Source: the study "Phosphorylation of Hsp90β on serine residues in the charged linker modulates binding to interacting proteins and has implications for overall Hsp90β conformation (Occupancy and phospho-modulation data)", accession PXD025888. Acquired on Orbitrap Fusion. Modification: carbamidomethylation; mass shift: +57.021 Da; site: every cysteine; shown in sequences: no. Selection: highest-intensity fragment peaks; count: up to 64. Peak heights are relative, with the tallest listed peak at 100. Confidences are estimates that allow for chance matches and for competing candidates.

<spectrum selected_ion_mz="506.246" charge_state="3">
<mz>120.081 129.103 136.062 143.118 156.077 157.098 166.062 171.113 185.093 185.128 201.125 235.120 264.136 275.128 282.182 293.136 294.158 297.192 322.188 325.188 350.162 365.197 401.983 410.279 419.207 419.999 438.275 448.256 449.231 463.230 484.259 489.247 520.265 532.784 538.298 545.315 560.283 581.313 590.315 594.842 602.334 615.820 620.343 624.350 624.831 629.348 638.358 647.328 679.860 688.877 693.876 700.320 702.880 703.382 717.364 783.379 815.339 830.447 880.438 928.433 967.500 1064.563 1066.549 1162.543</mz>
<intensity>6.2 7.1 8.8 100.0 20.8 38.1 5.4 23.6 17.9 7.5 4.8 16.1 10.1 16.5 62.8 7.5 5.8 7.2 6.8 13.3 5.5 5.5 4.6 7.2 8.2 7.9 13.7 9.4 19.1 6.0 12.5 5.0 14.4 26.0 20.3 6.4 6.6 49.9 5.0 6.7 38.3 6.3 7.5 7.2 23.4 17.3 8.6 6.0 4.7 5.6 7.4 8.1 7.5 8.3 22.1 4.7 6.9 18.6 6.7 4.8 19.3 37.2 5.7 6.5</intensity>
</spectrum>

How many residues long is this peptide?
14 residues long.

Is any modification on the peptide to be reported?
Yes. To be listed: phosphorylation on S12 and a heavy SILAC label on R14.

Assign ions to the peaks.
* 143.118 = a2
* 157.098 = internal SP-CO
* 171.113 = b2
* 185.093 = internal SP
* 185.128 = y1
* 235.120 = internal PH
* 282.182 = y2
* 419.207 = internal SPPH
* 448.256 = y4-H3PO4
* 463.230 = internal PHLD
* 484.259 = y9-H3PO4^2+
* 532.784 = y10-H3PO4^2+
* 545.315 = y5-H3PO4
* 560.283 = internal PPHLD
* 581.313 = y11-H3PO4^2+
* 602.334 = y6-H3PO4
* 624.831 = y12-H3PO4^2+
* 700.320 = y6
* 717.364 = y7-H3PO4
* 815.339 = y7
* 830.447 = y8-H3PO4
* 928.433 = y8
* 967.500 = y9-H3PO4
* 1064.563 = y10-H3PO4
* 1162.543 = y10

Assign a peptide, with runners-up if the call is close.
AVSPPHLDGPPS[Phospho]PR[Label:13C(6)15N(4)]
ID confidence: confident

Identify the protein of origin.
Protein PML (PML, P29590), residues 516 to 529.